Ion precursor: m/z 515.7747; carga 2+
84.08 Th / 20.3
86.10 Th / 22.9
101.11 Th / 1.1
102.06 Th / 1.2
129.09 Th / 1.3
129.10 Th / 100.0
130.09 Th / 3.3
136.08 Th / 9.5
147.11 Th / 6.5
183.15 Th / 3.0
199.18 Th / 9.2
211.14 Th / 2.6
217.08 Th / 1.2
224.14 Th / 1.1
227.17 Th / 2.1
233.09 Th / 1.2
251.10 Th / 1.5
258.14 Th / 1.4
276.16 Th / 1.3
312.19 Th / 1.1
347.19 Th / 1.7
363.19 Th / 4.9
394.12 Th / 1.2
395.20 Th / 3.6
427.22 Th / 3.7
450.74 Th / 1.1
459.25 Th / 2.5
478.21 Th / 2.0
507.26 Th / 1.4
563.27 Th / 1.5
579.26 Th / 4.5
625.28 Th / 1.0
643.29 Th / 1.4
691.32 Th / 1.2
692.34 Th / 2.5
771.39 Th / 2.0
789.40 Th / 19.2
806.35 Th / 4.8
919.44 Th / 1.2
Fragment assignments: 84.08 is immonium K-NH3, 86.10 is immonium L/I, 101.11 is immonium K, 102.06 is immonium E, 129.10 is y1-H2O, 130.09 is y1-NH3, 147.11 is y1, 224.14 is b2-H2O, 258.14 is y2-H2O, 276.16 is y2, 312.19 is internal-PLT, 363.19 is y3, 395.20 is y7²⁺, 427.22 is internal-PLTD, 450.74 is y8-NH3²⁺, 459.25 is y8²⁺, 478.21 is y4, 507.26 is precursor-NH3²⁺, 579.26 is y5, 643.29 is internal-PLTDSE, 692.34 is y6, 771.39 is y7-H2O, 789.40 is y7
Possible sequences:
  [Acetyl]-AKPLTDSEK - very strong, 99%
Elemental formula: C44H75N11O17
Monoisotopic mass: 1029.5342 Da
Error: +0.6 ppm
Bond coverage: 8 of 8
Protein: Glycogen phosphorylase, brain form (PYGB, P11216)
Protein positions: 2-10
Precursor neutral mass: 1029.535 Da
Order not fixed by the main ion series: none

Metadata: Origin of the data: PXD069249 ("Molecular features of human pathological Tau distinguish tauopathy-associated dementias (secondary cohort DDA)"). Material from Homo sapiens was analysed. Recorded for this sample: material: brain tissue, Brodmann area 39; extract: sarkosyl-insoluble fraction; clinical group: corticobasal degeneration. Digestion: trypsin. Spectra from Q Exactive HF, fragmentation method HCD.